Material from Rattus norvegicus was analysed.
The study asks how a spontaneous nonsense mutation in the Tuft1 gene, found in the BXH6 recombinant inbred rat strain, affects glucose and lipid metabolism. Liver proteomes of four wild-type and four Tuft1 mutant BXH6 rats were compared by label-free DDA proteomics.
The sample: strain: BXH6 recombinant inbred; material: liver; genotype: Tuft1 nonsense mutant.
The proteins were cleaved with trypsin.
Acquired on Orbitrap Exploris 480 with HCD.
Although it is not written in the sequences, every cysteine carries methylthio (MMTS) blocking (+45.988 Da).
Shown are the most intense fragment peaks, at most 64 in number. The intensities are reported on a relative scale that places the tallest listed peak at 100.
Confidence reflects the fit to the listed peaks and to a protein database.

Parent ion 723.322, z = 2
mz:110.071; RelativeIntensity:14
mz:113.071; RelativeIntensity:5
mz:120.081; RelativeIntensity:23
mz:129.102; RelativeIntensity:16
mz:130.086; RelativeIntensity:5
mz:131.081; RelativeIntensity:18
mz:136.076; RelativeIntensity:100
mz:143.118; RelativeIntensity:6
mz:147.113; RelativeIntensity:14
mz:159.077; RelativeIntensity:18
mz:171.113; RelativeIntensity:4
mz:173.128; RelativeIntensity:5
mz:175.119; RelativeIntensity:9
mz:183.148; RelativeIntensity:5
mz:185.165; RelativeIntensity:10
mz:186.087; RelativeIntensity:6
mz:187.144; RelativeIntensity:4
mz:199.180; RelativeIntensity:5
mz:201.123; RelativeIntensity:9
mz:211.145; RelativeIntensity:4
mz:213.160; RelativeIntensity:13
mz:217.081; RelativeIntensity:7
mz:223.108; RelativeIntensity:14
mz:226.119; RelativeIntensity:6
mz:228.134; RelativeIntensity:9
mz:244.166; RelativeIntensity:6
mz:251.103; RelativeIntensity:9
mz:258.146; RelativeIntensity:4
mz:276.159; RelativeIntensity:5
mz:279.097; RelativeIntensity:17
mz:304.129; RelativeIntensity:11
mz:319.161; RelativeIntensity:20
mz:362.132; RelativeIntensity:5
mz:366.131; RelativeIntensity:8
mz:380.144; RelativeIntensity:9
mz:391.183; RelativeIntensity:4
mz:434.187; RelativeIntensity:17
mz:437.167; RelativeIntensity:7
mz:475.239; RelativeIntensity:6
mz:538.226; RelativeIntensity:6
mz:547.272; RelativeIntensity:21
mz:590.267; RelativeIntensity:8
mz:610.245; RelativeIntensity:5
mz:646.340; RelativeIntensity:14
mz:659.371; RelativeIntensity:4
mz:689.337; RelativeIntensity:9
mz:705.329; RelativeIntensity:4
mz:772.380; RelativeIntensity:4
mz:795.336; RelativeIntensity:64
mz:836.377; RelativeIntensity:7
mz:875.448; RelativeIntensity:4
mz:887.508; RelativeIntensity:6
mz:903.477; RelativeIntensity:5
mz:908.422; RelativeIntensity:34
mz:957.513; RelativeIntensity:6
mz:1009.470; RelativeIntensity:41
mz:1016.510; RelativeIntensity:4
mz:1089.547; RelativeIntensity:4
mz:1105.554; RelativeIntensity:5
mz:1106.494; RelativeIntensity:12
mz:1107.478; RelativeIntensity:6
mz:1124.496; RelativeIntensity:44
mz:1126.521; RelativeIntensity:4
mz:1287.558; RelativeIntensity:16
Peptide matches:
  ASYDTLCVLDGDK	0.99
Calculated mass: 1444.6214 Da
Taxon: Rattus norvegicus
Precursor neutral mass: 1444.629 Da
Residues whose order the peaks leave open: A1-S2, G11-D12
Peak identities:
  129.102 y1-H2O
  130.086 y1-NH3
  131.081 a2
  136.076 imm Y
  147.113 y1
  159.077 b2
  185.165 internal-VL-CO
  213.160 internal-VL
  217.081 internal-DT
  223.108 internal-SY-CO
  251.103 internal-SY
  279.097 internal-YD
  304.129 b3-H2O
  319.161 y3
  362.132 internal-YDT-H2O
  366.131 internal-SYD
  380.144 internal-YDT
  434.187 y4
  437.167 b4
  475.239 internal-LCVL
  547.272 y5
  646.340 y6
  795.336 y7
  908.422 y8
  1009.470 y9
  1106.494 y10-H2O
  1107.478 y10-NH3
  1124.496 y10
  1287.558 y11